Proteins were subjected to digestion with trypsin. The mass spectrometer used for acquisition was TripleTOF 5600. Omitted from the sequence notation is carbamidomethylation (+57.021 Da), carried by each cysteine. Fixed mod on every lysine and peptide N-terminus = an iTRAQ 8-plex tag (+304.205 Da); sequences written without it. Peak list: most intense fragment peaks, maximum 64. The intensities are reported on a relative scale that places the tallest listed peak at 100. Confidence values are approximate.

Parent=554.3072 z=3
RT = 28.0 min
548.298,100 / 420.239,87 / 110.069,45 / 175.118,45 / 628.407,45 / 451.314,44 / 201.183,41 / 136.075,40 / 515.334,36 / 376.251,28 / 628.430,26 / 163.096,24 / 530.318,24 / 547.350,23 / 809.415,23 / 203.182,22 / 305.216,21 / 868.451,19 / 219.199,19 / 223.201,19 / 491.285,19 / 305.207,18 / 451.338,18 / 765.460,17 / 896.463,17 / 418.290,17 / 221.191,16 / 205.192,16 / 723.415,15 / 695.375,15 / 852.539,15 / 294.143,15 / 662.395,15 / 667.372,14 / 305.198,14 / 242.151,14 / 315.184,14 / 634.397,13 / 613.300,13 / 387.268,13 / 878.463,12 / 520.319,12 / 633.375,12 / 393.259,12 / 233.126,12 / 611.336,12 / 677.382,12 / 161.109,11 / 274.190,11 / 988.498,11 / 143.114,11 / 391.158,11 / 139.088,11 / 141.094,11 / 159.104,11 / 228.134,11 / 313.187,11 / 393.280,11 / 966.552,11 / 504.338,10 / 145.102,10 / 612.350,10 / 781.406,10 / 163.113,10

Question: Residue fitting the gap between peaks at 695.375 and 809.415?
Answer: Measured gap 114.040 versus residue mass 114.043: a match to asparagine (N).

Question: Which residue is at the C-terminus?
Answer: That is arginine (R).

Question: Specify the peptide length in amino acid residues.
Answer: Its length is 11 residues.

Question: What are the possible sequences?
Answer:
#1 DQFNSHIQLVR, probability 99%

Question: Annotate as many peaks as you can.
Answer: {"175.118": "y_1", "274.190": "y_2", "387.268": "y_3", "515.334": "y_4", "628.407": "y_5", "765.460": "y_6", "966.552": "y_8", "420.239": "b_1", "548.298": "b_2", "695.375": "b_3", "809.415": "b_4", "667.372": "a_3", "110.069": "imm(H)"}

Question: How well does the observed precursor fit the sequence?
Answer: m/z calculated: 554.3073. Resulting error: -0.1 ppm.